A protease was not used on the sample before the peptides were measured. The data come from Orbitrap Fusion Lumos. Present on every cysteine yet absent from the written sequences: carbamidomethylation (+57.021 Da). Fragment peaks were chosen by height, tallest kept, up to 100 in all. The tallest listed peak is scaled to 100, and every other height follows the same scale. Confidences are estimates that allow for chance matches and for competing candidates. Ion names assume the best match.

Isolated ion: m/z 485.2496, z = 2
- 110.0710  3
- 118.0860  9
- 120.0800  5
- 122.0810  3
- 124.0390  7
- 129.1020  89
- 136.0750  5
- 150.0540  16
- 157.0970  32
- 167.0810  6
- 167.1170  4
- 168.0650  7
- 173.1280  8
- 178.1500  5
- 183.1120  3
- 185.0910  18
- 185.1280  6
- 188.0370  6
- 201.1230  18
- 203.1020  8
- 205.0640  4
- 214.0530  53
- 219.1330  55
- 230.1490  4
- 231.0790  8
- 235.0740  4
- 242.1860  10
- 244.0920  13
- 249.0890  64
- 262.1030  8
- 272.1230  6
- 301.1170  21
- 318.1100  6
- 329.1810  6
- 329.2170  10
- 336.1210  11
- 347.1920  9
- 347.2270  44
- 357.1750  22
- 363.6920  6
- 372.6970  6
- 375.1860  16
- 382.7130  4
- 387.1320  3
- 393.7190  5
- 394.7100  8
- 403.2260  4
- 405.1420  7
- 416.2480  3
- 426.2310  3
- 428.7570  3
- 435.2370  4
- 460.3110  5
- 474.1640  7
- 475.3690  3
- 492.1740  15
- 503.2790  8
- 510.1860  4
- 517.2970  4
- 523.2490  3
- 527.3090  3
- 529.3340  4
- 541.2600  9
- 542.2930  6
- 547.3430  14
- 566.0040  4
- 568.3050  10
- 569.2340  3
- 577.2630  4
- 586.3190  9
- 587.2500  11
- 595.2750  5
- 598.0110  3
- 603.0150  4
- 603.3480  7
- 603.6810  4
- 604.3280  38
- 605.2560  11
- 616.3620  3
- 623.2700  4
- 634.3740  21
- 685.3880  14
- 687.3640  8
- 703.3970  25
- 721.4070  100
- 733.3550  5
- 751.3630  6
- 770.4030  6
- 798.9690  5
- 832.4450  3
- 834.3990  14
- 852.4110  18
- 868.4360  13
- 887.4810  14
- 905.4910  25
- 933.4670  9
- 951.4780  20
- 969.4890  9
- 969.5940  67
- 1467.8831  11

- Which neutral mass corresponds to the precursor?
  It comes to 968.485 Da, via (m/z − 1.00728) × 2.

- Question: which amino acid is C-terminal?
  Valine (V)

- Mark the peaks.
  118.0860: y1, 219.1330: y2, 347.2270: y3, 460.3110: y4, 547.3430: y5, 634.3740: y6, 721.4070: y7, 868.4360: y8, 249.0890: b2, 336.1210: b3, 510.1860: b5, 623.2700: b6, 751.3630: b7, 852.4110: b8, 201.1230: y2-H2O, 329.2170: y3-H2O, 529.3340: y5-H2O, 616.3620: y6-H2O, 703.3970: y7-H2O, 185.0910: b2-CH4SO, 231.0790: b2-H2O, 272.1230: b3-CH4SO, 318.1100: b3-H2O, 405.1420: b4-H2O, 492.1740: b5-H2O, 605.2560: b6-H2O, 687.3640: b7-CH4SO, 733.3550: b7-H2O, 834.3990: b8-H2O, 595.2750: a6, 969.4890: parent, 244.0920: int SSS-H2O, 262.1030: int SSS, 375.1860: int SSSI, 416.2480: int SSIK

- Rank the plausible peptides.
  TM(+15.99)SSSIKTV
Match confidence: firm

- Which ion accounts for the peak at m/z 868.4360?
  The annotation at m/z 868.4360 is y8, which stands for the last 8 residues (MSSSIKTV), charge 1+.

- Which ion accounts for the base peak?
  The identity of the m/z 721.4070 peak is y7: the last 7 residues (SSSIKTV), charge 1+.

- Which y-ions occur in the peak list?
  y1, y2, y3, y4, y5, y6, y7 and y8.